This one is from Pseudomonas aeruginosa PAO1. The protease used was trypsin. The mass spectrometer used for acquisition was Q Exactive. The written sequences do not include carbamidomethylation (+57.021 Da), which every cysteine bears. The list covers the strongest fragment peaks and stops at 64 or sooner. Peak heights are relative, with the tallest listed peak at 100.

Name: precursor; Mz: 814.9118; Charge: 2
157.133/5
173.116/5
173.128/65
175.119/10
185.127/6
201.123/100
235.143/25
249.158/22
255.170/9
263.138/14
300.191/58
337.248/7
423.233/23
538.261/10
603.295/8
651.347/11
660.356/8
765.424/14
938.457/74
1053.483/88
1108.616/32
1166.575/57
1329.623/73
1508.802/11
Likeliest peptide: SLVYLDGTELDFTR (0.99)
Mods: none
Monoisotopic mass: 1627.8094 Da
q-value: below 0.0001
From protein: Iron-binding protein IscA (iscA, Q9HXJ0)
Location: 68-81
Protein's organism: Pseudomonas aeruginosa
Order not shown by the fragments: S1-L2, G7-E9, F12-T13
Peak annotations:
173.13  a2
175.12  y1
201.12  b2
235.14  internal VY-CO
263.14  internal VY
300.19  b3
423.23  y3
538.26  y4
651.35  y5
938.46  y8
1053.48  y9
1166.58  y10
1329.62  y11